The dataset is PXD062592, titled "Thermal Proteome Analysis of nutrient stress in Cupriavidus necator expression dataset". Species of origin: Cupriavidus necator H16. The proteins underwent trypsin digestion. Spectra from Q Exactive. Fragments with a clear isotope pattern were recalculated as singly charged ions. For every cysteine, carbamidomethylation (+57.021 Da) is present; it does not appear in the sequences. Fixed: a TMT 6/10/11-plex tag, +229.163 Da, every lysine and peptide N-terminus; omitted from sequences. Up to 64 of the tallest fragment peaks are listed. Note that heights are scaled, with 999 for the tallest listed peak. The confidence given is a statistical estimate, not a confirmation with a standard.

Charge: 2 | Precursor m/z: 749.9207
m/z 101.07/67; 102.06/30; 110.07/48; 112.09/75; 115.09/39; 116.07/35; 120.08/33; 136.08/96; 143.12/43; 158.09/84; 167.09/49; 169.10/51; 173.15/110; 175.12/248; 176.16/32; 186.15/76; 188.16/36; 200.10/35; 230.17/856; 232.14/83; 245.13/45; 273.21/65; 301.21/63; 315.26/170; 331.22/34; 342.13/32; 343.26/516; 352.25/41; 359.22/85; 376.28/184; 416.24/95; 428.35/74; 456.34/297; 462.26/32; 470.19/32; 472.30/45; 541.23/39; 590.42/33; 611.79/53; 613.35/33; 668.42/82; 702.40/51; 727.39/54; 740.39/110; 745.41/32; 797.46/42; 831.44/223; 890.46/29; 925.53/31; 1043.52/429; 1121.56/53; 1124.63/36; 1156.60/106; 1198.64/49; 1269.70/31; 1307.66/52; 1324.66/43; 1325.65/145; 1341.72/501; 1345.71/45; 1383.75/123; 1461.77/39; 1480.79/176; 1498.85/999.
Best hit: LIPDEQAQISR (prob. 90%)
Mods: only the fixed ones
Theoretical neutral mass: 1497.8354 Da
Precursor error: -5.7 ppm
Intensity explained: 59%
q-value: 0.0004
From protein: Molybdopterin adenylyltransferase (mog, Q0K885)
Peak labels: 101.07 -> imm Q | 102.06 -> imm E | 112.09 -> imm R-NH3 | 158.09 -> y1-NH3 | 175.12 -> y1 | 230.17 -> intact tag | 245.13 -> y2-NH3 | 315.26 -> a1 | 342.13 -> internal PDE | 343.26 -> b1 | 428.35 -> a2 | 456.34 -> b2 | 470.19 -> internal PDEQ | 668.42 -> b4 | 702.40 -> y6 | 797.46 -> b5 | 831.44 -> y7 | 925.53 -> b6 | 1043.52 -> y9 | 1156.60 -> y10 | 1498.85 -> p